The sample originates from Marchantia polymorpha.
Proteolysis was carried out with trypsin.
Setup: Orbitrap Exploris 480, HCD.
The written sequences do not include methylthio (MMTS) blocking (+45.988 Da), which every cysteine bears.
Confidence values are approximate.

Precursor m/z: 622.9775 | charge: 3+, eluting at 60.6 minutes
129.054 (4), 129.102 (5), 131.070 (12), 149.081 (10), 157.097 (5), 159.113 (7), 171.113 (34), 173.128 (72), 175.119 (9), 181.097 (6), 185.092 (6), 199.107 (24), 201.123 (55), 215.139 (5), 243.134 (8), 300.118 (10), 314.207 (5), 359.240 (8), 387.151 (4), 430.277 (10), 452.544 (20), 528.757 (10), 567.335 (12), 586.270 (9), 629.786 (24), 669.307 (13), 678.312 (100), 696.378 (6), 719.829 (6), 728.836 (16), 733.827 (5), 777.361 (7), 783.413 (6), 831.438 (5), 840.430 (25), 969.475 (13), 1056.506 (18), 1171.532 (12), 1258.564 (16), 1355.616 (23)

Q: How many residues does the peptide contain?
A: 18 residues in total.

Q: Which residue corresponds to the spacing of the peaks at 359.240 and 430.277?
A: For a gap of 71.037, the match is alanine (A), with residue mass 71.037.

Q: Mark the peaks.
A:
m/z 175.119: y1
m/z 359.240: y3
m/z 430.277: y4
m/z 567.335: y5
m/z 696.378: y6
m/z 783.413: y7
m/z 840.430: y8
m/z 969.475: y9
m/z 1056.506: y10
m/z 528.757: y10++
m/z 586.270: y11++
m/z 1258.564: y12
m/z 629.786: y12++
m/z 1355.616: y13
m/z 678.312: y13++
m/z 728.836: y14++
m/z 777.361: y15++
m/z 201.123: b2
m/z 314.207: b3
m/z 669.307: y13-H2O++
m/z 719.829: y14-H2O++
m/z 173.128: a2
m/z 157.097: internal-PS-CO
m/z 171.113: internal-PT-CO
m/z 181.097: internal-PT-H2O
m/z 185.092: internal-PS
m/z 199.107: internal-PT
m/z 300.118: internal-PSD
m/z 387.151: internal-PSDS

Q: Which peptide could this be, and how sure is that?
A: SILPTPSDSEGSEHAALR - 0.99

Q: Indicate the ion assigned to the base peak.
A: The signal at m/z 678.312 corresponds to y13++, namely the last 13 residues (PSDSEGSEHAALR), charge 2+.